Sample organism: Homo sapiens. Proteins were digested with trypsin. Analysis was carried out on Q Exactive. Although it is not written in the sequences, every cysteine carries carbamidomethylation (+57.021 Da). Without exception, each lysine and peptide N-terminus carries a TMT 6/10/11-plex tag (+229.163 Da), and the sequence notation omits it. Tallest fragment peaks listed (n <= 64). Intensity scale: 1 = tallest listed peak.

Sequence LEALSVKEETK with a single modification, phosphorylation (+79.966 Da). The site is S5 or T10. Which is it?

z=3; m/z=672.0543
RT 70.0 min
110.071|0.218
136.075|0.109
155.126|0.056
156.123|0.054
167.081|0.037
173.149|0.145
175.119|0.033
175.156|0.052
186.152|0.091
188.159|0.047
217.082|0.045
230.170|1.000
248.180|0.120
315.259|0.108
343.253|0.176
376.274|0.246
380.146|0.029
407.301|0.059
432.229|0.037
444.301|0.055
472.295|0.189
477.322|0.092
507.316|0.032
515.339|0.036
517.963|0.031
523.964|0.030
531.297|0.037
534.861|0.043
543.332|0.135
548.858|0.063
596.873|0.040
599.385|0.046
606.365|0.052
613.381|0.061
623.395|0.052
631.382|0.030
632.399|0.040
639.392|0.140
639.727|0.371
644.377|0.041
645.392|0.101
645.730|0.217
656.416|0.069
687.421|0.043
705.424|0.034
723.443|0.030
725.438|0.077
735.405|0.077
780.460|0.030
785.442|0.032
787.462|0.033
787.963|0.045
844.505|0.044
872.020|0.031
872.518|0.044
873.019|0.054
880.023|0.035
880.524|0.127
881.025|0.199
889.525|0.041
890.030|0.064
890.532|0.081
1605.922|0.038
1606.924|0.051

The residue carrying it is S5: LEALS[+79.9663]VKEETK. Ion evidence (y(2) at 477.322, y(3) at 606.365 and y(4) at 735.405) fits S5, not T10.

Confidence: confident
Peaks accounted for:
230.170 intact tag
315.259 a(1)
343.253 b(1)
376.274 y(1)
444.301 a(2)
472.295 b(2)
477.322 y(2)
515.339 a(3)
543.332 b(3)
606.365 y(3)
639.392 parent-H3PO4^3
656.416 b(4)
687.421 y(8)-H3PO4^2
725.438 b(5)-H3PO4
735.405 y(4)
787.462 y(10)-H3PO4^2
787.963 y(10)-H3PO4^2 M+1